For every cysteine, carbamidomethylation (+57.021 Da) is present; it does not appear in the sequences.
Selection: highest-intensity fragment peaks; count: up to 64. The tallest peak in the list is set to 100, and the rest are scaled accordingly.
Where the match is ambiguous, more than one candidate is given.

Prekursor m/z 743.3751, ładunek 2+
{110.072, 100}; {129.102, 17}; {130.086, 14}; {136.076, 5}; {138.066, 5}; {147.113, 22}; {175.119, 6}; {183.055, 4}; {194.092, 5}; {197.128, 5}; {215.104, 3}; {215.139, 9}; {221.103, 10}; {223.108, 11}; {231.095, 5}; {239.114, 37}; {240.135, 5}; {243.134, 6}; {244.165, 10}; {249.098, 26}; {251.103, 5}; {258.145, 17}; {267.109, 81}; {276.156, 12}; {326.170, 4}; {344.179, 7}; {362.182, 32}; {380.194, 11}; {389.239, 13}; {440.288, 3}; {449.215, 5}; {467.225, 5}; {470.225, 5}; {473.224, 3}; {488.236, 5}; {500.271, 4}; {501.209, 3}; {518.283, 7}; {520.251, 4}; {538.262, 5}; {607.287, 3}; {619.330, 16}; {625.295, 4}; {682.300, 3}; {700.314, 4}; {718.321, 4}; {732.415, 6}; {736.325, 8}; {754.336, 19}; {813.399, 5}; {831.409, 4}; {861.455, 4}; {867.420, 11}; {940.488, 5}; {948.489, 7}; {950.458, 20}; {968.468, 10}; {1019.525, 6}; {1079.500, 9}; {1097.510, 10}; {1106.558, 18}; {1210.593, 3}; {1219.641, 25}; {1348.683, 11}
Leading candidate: HELSASEITELEK, confident, 99%
Molecular formula: C63H104N16O25 | Calculated mass: 1484.7359 Da | Cleavages seen: 12 of 12
Fragment matches:
{110.072, 100} [imm(H)]; {129.102, 17} [y1-H2O]; {130.086, 14} [y1-NH3]; {136.076, 5} [?]; {138.066, 5} [?]; {147.113, 22} [y1]; {175.119, 6} [?]; {183.055, 4} [?]; {194.092, 5} [?]; {197.128, 5} [int IT-H2O]; {215.104, 3} [?]; {215.139, 9} [int IT]; {221.103, 10} [?]; {223.108, 11} [?]; {231.095, 5} [int TE]; {239.114, 37} [a2]; {240.135, 5} [?]; {243.134, 6} [int EL]; {244.165, 10} [?]; {249.098, 26} [b2-H2O]; {251.103, 5} [?]; {258.145, 17} [y2-H2O]; {267.109, 81} [b2]; {276.156, 12} [y2]; {326.170, 4} [int EIT-H2O]; {344.179, 7} [int EIT]; {362.182, 32} [b3-H2O]; {380.194, 11} [b3]; {389.239, 13} [y3]; {440.288, 3} [?]; {449.215, 5} [b4-H2O]; {467.225, 5} [b4]; {470.225, 5} [?]; {473.224, 3} [int EITE]; {488.236, 5} [?]; {500.271, 4} [y4-H2O]; {501.209, 3} [?]; {518.283, 7} [y4]; {520.251, 4} [b5-H2O]; {538.262, 5} [b5]; {607.287, 3} [b6-H2O]; {619.330, 16} [y5]; {625.295, 4} [b6]; {682.300, 3} [?]; {700.314, 4} [?]; {718.321, 4} [?]; {732.415, 6} [y6]; {736.325, 8} [b7-H2O]; {754.336, 19} [b7]; {813.399, 5} [?]; {831.409, 4} [?]; {861.455, 4} [y7]; {867.420, 11} [b8]; {940.488, 5} [?]; {948.489, 7} [y8]; {950.458, 20} [b9-H2O]; {968.468, 10} [b9]; {1019.525, 6} [y9]; {1079.500, 9} [b10-H2O]; {1097.510, 10} [b10]; {1106.558, 18} [y10]; {1210.593, 3} [b11]; {1219.641, 25} [y11]; {1348.683, 11} [y12]

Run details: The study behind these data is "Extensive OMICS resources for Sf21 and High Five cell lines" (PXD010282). Species listed for the study: Spodoptera frugiperda and Trichoplusia ni. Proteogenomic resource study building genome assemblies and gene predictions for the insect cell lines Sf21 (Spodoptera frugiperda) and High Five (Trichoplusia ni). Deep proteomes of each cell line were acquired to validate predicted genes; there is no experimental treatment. Sample conditions: strain: Sf21; material: cells; extract: tryptic peptides, high pH reversed-phase prefractionated; method: MaxQuant Andromeda peak list, HCD FTMS. Proteins were subjected to digestion with trypsin. Note that fragments of known charge are reported as if singly charged.